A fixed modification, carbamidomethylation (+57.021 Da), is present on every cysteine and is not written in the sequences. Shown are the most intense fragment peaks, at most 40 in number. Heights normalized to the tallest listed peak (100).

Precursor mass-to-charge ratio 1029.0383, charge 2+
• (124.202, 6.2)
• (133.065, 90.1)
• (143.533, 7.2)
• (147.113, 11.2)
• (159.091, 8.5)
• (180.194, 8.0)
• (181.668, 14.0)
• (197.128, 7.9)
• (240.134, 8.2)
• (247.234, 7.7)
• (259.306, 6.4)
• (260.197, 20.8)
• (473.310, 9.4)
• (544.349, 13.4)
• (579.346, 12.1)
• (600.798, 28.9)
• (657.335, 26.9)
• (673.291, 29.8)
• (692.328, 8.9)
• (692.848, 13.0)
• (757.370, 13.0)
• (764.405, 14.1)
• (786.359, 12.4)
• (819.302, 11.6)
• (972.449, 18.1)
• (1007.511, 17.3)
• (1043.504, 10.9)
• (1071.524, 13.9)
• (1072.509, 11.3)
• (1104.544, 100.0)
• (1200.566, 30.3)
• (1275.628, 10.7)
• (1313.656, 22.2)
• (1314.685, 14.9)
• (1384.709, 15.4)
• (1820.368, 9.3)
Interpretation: TREGNDLWVELAEANVLK
Assignment confidence: high, 99%
Chemical formula: C90H145N25O30
Calculated mass: 2056.0589 Da
Error: +1.5 ppm
Share of listed intensity explained: 35%
Observed mass: 2056.062 Da
Fragment annotation: 147.11 y1 | 260.20 y2 | 473.31 y4 | 544.35 y5 | 673.29 b6 | 972.45 b8 | 1071.52 b9 | 1200.57 b10 | 1313.66 b11 | 657.34 b11^2+ | 692.85 b12^2+ | 757.37 b13^2+ | 159.09 W immonium

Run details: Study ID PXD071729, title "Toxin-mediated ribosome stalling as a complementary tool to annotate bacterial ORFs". Organism of origin: Mycobacterium tuberculosis H37Rv. Cultures induced with anhydrotetracycline 36 h, labelled with azidohomoalanine 12 h; newly synthesized proteins captured on alkyne click-chemistry resin, on-column trypsin digestion; label-free LC-MS/MS on Orbitrap Eclipse. Cleavage enzyme: trypsin. Instrument of acquisition: Orbitrap Eclipse.